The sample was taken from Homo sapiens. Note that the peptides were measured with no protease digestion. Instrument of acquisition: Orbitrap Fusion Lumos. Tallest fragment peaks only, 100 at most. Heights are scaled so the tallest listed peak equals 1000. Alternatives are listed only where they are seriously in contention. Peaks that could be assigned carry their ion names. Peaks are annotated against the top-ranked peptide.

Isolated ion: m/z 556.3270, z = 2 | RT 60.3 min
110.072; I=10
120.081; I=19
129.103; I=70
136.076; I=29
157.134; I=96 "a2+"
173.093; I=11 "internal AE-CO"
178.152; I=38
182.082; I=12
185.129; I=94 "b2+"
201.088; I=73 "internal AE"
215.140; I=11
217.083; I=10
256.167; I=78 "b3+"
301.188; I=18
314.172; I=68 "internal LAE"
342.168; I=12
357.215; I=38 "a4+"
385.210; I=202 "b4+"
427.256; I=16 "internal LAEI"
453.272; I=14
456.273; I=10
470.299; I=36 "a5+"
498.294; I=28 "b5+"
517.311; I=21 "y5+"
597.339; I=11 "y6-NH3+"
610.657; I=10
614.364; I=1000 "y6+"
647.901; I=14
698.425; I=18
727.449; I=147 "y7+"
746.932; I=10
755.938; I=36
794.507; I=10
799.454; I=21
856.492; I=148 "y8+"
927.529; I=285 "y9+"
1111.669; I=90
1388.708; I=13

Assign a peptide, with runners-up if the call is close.
* ALAEIPGVRSV 0.99

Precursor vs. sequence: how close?
The calculated m/z comes out at 556.3271, for an error of -0.2 ppm.

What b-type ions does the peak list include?
b2, b3, b4 and b5.

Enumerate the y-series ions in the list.
y5, y6, y7, y8 and y9.

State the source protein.
Isochorismatase domain-containing protein 1 (ISOC1, Q96CN7), residues 195 to 205.